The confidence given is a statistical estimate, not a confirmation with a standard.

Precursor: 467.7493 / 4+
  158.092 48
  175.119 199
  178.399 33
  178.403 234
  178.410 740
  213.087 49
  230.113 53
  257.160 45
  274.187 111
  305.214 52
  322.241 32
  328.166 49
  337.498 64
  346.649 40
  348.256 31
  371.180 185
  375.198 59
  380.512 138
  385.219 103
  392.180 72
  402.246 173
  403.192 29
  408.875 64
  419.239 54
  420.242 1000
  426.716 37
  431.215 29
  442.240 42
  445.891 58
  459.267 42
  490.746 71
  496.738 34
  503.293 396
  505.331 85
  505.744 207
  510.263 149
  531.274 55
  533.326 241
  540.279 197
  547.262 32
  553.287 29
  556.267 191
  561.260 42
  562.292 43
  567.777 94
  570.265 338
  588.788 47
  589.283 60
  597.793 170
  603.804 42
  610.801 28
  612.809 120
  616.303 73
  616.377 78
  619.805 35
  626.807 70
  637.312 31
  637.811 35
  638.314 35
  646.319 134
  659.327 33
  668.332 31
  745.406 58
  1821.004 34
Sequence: [TMTpro]-DLPDVQELITQVR and a calcium ion in place of two protons (+37.947 Da), position not fixed by the fragments, 0.90
Protein: Signal recognition particle subunit SRP68 (SRP68, Q9UHB9)
Location: 509-521
Taxon: Homo sapiens
Annotation:
  158.092 48 <y1-17>
  175.119 199 <y1>
  178.399 33 <?>
  178.403 234 <?>
  178.410 740 <?>
  213.087 49 <?>
  230.113 53 <?>
  257.160 45 <y2-17>
  274.187 111 <y2>
  305.214 52 <intact tag>
  322.241 32 <?>
  328.166 49 <?>
  337.498 64 <?>
  346.649 40 <?>
  348.256 31 <?>
  371.180 185 <?>
  375.198 59 <?>
  380.512 138 <?>
  385.219 103 <y3-17>
  392.180 72 <?>
  402.246 173 <y3>
  403.192 29 <?>
  408.875 64 <?>
  419.239 54 <?>
  420.242 1000 <b1>
  426.716 37 <?>
  431.215 29 <?>
  442.240 42 <?>
  445.891 58 <?>
  459.267 42 <?>
  490.746 71 <?>
  496.738 34 <?>
  503.293 396 <y4>
  505.331 85 <a2>
  505.744 207 <?>
  510.263 149 <?>
  531.274 55 <?>
  533.326 241 <b2>
  540.279 197 <?>
  547.262 32 <?>
  553.287 29 <y9-18^2>
  556.267 191 <?>
  561.260 42 <?>
  562.292 43 <y9^2>
  567.777 94 <?>
  570.265 338 <?>
  588.788 47 <?>
  589.283 60 <?>
  597.793 170 <?>
  603.804 42 <?>
  610.801 28 <y10-18^2>
  612.809 120 <?>
  616.303 73 <?>
  616.377 78 <y5>
  619.805 35 <y10^2>
  626.807 70 <?>
  637.312 31 <?>
  637.811 35 <?>
  638.314 35 <?>
  646.319 134 <?>
  659.327 33 <y11-18^2>
  668.332 31 <y11^2>
  745.406 58 <b4>
  1821.004 34 <?>

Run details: The sample under study is from Homo sapiens. Proteins were digested with trypsin. The measurements used Orbitrap Fusion Lumos as the mass spectrometer and HCD for fragmentation.